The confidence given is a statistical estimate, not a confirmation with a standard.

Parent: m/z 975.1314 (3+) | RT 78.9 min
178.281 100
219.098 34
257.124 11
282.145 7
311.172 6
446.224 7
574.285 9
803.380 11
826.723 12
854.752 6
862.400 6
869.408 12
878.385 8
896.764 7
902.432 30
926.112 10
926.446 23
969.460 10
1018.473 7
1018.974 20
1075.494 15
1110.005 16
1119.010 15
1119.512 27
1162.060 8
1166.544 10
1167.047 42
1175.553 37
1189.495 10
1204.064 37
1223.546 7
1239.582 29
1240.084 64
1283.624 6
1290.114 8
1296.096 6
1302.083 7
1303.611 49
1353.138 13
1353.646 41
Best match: [-17.0265]-QAVASFNQEGHAWALSHFANSIGAQVAE
Match probability: 0.90
Other contenders: -
Modifications: cyclisation to pyroglutamate on the N-terminus | Elemental formula: C130H187N37O41 | Monoisotopic mass: 2922.3685 Da | Precursor mass error: +1.3 ppm | Matched intensity: 57% | Bonds covered: 10 of 27 | Protein match: Uncharacterized isochorismatase family protein PncA (pncA, O32091) | Residues: 156-183 | Protein's organism: Bacillus subtilis | Residues whose order the peaks leave open: Q1-V3, A4-A12, W13-A19, A27-E28
Marked peaks: y2 219.098; internal-GAQ 257.124; b3 282.145; y4 446.224; y6 574.285; parent-17(3+) 969.460; b19(2+) 1018.473; b20(2+) 1075.494; b21-18(2+) 1110.005; b21(2+) 1119.010; b21(2+) isotope 1119.512; b22-18(2+) 1166.544; b22-17(2+) 1167.047; b22(2+) 1175.553; b23(2+) 1204.064; b12 1223.546; b24(2+) 1239.582; b24(2+) isotope 1240.084; b25(2+) 1303.611; b26(2+) 1353.138

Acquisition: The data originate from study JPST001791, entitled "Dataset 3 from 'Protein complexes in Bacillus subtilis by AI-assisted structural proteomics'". Sample organism: Bacillus subtilis subsp. subtilis str. 168. The sample: strain: 168; material: cells, soluble proteome; treatment: in-cell crosslinking with DSSO; extract: crosslinked peptides enriched by cation exchange and size exclusion chromatography. Enzyme: trypsin. Acquisition was done on Orbitrap Fusion Lumos.